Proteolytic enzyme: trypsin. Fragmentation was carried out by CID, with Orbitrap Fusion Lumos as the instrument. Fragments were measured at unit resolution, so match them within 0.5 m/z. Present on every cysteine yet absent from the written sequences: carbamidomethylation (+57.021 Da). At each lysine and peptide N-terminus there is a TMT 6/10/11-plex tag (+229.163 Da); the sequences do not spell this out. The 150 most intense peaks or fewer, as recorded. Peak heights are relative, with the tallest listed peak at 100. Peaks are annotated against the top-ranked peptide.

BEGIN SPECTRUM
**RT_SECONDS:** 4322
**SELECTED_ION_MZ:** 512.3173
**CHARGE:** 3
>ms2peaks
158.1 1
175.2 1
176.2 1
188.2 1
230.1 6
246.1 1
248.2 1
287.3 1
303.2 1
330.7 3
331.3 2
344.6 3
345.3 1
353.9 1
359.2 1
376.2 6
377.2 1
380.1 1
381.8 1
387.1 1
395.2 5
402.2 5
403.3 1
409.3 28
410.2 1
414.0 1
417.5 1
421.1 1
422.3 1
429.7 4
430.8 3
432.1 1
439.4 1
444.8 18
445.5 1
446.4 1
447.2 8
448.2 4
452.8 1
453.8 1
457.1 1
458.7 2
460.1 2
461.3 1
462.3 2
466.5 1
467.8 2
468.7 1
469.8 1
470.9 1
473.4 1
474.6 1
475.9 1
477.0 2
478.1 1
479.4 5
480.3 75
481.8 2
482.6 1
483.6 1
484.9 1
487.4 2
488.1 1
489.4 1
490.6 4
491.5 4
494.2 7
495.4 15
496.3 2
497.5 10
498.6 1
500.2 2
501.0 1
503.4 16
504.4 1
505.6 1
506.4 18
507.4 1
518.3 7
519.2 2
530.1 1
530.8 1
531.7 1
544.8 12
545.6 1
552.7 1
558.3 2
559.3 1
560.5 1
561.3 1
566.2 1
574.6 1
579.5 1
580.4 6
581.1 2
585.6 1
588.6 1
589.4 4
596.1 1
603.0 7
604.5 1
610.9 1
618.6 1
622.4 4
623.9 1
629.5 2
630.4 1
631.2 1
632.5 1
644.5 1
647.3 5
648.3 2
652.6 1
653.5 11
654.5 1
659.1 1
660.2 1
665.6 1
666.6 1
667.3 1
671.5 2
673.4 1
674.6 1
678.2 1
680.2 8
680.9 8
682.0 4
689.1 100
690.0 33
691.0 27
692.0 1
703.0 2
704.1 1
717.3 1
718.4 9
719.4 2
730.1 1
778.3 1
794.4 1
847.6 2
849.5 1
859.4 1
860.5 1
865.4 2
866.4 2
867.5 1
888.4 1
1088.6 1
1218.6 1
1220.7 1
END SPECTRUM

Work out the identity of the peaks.
mz,ion
376.2,y1 +K
447.2,y2 +A
518.3,y3 +A
647.3,y4 +E
718.4,y5 +A
603.0,y7 2+ +KE
344.6,b2 2+ +TK
409.3,b3 2+ +E
444.8,b4 2+ +A
544.8,b6 2+ +EA
580.4,b7 2+ +A
506.4,prec-H2O 3+
377.2,y1 isotope
519.2,y3 isotope
648.3,y4 isotope
719.4,y5 isotope

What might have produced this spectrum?
1. TKEAEAAK | 99%

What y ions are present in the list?
y1, y2, y3, y4, y5 and y7.

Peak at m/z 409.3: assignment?
Assignment for m/z 409.3: b3 2+, i.e. the first 3 residues (TKE), charge 2+.

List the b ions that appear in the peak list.
b2, b3, b4, b6 and b7.

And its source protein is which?
UBX domain-containing protein 4 (Ubxn4, Q5HZY0), residues 285 to 292; it is shared, with other genes numbering 1.